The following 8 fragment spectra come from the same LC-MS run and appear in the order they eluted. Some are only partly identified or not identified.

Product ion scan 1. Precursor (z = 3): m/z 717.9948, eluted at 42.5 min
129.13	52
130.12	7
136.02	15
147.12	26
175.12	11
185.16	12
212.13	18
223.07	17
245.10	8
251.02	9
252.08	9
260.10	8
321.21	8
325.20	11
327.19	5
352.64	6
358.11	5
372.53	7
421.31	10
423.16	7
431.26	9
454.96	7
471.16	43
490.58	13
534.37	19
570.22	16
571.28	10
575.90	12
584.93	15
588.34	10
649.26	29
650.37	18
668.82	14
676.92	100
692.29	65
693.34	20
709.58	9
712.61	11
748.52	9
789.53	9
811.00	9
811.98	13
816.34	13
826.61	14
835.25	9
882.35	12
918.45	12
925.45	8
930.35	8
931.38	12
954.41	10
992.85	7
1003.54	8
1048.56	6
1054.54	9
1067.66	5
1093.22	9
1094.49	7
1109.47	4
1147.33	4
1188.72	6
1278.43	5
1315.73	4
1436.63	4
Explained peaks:
  129.13 y1-H2O
  136.02 immonium Y
  147.12 y1
  260.10 y2
  325.20 b5++
  421.31 b3
  471.16 y4
  534.37 y9++ or b9-H2O++
  570.22 y5
  575.90 y10-H2O++
  584.93 y10++
  649.26 b5
  668.82 b11++
  676.92 y12++
  816.34 y7
  930.35 y8
  931.38 y16++
  1067.66 y9
Suggested sequence: KYEDIC[Trioxidation]PSTHNMDVPNIK
Estimated probability: 90%
Chemical formula: C90H142N24O33S2
Theoretical neutral mass: 2150.9613 Da
Error: +0.6 ppm
Intensity explained: 46%

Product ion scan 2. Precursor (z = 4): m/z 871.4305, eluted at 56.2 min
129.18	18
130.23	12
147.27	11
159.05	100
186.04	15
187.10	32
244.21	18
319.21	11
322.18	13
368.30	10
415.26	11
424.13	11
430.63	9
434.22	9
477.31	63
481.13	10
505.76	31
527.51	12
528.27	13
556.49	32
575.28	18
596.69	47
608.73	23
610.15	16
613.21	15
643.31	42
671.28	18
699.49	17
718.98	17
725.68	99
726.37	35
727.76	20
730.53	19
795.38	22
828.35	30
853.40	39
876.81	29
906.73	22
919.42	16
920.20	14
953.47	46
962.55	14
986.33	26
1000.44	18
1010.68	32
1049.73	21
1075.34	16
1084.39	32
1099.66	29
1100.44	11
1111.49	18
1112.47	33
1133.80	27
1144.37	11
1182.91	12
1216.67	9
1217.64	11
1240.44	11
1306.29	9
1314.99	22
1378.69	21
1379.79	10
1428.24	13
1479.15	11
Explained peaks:
  159.05 a2
  187.10 b2
  244.21 b3 or y2-H2O
  319.21 y3
  322.18 y6++
  477.31 y10++
  505.76 y11++
  528.27 y5-H2O
  556.49 y18+++ or y12++
  610.15 b7-H2O
  643.31 y6
  828.35 a9
  876.81 y27+++
  953.47 y10
  986.33 y30+++ or b10-NH3
  1010.68 y11
  1084.39 y23++
  1099.66 y34+++
  1111.49 y12
  1133.80 y24++
  1182.91 y25++
  1217.64 b12
  1240.44 y26++
  1378.69 y28++ or y15-NH3
  1428.24 y29++
  1479.15 y30++
Suggested sequence: SVGD[Dehydrated]GETVEFDVVEGEKGAEAANVTGPGGVPVKGSR
Estimated probability: 15%
Lower-ranked matches: SVGDGET[Dehydrated]VEFDVVEGEKGAEAANVTGPGGVPVKGSR (15%); SVGDGE[Dehydrated]TVEFDVVEGEKGAEAANVTGPGGVPVKGSR (10%); something unlisted (60%)

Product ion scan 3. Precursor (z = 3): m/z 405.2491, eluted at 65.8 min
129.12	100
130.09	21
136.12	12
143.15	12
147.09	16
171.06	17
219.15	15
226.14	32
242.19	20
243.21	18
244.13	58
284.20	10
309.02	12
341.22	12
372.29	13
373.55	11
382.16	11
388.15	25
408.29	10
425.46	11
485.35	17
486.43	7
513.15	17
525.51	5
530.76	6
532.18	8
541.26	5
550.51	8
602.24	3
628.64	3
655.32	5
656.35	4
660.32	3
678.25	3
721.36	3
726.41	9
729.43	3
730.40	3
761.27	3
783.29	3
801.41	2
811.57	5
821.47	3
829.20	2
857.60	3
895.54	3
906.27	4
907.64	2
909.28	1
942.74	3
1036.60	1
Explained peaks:
  129.12 y1-H2O
  147.09 y1
  219.15 y6+++
  226.14 y2-H2O
  242.19 b2
  244.13 y2
  309.02 b6++
  372.29 y3
  485.35 y4
  486.43 y4 isotope
  541.26 b5-H2O
  655.32 y6
  726.41 y7
  729.43 b7
  857.60 y8
Suggested sequence: IKDMAGLLKPK
Estimated probability: 99%
Chemical formula: C55H100N14O14S
Theoretical neutral mass: 1212.7264 Da
Error: -0.8 ppm
Intensity explained: 54%

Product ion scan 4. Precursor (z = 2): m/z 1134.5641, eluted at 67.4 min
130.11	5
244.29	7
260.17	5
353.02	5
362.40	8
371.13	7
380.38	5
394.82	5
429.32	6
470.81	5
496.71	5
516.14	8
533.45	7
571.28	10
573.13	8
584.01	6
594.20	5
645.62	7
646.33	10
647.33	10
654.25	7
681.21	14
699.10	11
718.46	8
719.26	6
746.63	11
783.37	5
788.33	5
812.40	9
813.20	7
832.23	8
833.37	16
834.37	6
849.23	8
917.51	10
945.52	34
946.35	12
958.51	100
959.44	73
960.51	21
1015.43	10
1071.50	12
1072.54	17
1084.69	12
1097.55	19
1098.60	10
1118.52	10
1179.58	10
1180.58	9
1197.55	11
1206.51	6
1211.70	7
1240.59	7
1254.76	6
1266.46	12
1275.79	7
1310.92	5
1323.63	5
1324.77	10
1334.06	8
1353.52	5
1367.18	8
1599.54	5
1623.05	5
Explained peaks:
  130.11 y1-NH3
  260.17 y2
  362.40 b3
  646.33 b5
  746.63 y6
  812.40 b14++ or y14++
  832.23 b7
  917.51 a8
  945.52 b8
  946.35 b8 isotope
  958.51 y8
  959.44 y8 isotope
  1071.50 y9
  1179.58 b10-H2O
  1197.55 b10
  1323.63 y11
Suggested sequence: LFTFHADIC[Trioxidation]TLPDTEKQIK
Estimated probability: 85%
Lower-ranked matches: something unlisted (15%)
Chemical formula: C101H158N24O33S
Theoretical neutral mass: 2267.1144 Da
Error: -0.3 ppm
Intensity explained: 45%
Organism: Bos taurus

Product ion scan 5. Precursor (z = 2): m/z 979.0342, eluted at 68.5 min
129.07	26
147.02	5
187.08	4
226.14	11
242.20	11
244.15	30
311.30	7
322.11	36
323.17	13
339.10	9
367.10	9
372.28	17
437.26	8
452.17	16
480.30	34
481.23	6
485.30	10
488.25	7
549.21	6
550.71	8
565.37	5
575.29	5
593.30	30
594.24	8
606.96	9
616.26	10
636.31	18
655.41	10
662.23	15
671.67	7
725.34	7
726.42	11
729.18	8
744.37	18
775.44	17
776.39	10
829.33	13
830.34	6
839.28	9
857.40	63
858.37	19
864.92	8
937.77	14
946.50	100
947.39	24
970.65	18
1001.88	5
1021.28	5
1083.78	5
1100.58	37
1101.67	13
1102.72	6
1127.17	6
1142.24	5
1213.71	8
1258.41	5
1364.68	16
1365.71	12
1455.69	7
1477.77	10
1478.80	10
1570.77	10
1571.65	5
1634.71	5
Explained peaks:
  129.07 b2
  147.02 y1
  226.14 y2-H2O
  244.15 y2
  339.10 a4
  367.10 b4
  372.28 y3
  452.17 a5
  480.30 b5
  481.23 b5 isotope
  485.30 y4
  550.71 b10++ or y10++
  565.37 a6
  575.29 b6-H2O
  593.30 b6
  594.24 b6 isotope
  616.26 b11++
  655.41 y6
  726.42 y7
  744.37 b7
  829.33 a8
  839.28 b8-H2O
  857.40 b8
  858.37 b8 isotope
  864.92 y15++
  1100.58 y10
  1101.67 y10 isotope
  1213.71 y11
  1364.68 y12
  1365.71 y12 isotope
  1455.69 b14-NH3
  1477.77 y13
  1478.80 y13 isotope
Suggested sequence: AGTHILC[Trioxidation]IKDMAGLLKPK
Estimated probability: 90%
Chemical formula: C85H149N23O25S2
Theoretical neutral mass: 1956.0536 Da
Error: +0.1 ppm
Intensity explained: 55%

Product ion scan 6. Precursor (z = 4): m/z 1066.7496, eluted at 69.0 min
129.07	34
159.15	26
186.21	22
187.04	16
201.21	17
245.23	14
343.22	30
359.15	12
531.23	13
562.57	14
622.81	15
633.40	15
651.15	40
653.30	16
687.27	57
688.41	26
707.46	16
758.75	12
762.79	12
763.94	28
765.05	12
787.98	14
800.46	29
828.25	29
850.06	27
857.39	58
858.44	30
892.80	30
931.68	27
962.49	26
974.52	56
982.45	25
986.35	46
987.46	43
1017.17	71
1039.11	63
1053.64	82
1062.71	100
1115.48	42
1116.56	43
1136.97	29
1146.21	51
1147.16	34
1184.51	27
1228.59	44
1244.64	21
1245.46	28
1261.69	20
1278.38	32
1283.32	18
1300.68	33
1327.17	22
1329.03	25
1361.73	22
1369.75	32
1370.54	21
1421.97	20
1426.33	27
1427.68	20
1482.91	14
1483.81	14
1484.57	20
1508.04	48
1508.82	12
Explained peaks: no assignments
Suggested sequence: not identified

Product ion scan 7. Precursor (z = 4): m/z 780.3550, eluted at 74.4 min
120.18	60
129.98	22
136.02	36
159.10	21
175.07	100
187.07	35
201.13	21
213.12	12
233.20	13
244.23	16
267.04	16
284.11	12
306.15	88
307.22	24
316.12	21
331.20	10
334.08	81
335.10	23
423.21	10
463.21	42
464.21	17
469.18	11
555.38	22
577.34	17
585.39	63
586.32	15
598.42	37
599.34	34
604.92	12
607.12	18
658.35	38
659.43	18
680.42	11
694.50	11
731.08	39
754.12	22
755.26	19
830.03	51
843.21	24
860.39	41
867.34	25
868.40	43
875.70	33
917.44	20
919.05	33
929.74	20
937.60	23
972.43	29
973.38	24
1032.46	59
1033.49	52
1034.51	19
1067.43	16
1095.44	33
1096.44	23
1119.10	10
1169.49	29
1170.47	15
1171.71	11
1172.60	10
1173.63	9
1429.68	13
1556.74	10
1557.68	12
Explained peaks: no assignments
Suggested sequence: no peptide assigned

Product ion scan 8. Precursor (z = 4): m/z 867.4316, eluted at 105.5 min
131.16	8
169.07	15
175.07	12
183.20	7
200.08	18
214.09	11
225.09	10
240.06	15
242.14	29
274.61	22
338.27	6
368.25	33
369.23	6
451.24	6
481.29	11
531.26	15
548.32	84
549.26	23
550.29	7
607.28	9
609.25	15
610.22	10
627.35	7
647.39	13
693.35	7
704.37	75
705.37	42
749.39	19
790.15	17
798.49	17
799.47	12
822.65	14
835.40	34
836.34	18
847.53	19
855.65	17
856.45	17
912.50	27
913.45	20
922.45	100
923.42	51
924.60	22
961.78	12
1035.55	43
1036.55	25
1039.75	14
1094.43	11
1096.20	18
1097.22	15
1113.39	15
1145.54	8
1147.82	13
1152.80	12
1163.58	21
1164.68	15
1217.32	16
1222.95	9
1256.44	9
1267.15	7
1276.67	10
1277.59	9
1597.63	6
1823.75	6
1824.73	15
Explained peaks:
  175.07 y1
  214.09 a2
  225.09 b2-NH3
  242.14 b2
  274.61 y4++
  338.27 y2
  451.24 y3
  531.26 y4-NH3
  548.32 y4
  549.26 y4 isotope
  607.28 b5
  647.39 y5
  704.37 y6 or b6
  749.39 b13++
  822.65 y15++
  835.40 y7
  836.34 y7 isotope
  855.65 b15++
  912.50 b16++
  922.45 y8
  923.42 y8 isotope
  1035.55 y9
  1036.55 y9 isotope
  1094.43 y20++
  1096.20 b20++
  1145.54 y10-H2O
  1152.80 b21++
  1163.58 y10
  1164.68 y10 isotope
  1276.67 y11
  1277.59 y11 isotope
  1823.75 b16
Suggested sequence: LQVEHPCT[Dehydrated]EM[Oxidation]ICDVNLPAAQLQISMGVPLYR
Estimated probability: 45%
Lower-ranked matches: LQVEHPCTE[Dehydrated]M[Oxidation]ICDVNLPAAQLQISMGVPLYR (20%); LQVEHPCTEM[Oxidation]ICD[Dehydrated]VNLPAAQLQISMGVPLYR (20%); something unlisted (15%)
Organism: Xenopus laevis

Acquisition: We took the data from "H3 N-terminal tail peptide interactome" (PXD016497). Sample origin: Xenopus laevis. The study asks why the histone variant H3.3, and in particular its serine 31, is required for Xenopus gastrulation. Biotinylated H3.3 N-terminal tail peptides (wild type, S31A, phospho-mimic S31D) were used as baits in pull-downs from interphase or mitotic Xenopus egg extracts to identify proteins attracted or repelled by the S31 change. Recorded for this sample: material: egg extract; extract: biotinylated H3.3 N-terminal tail peptide pull-down, streptavidin beads. Protein cleavage by trypsin. Data were collected with HCD fragmentation on Orbitrap Fusion. MS2 resolution: low (0.5 m/z tolerance).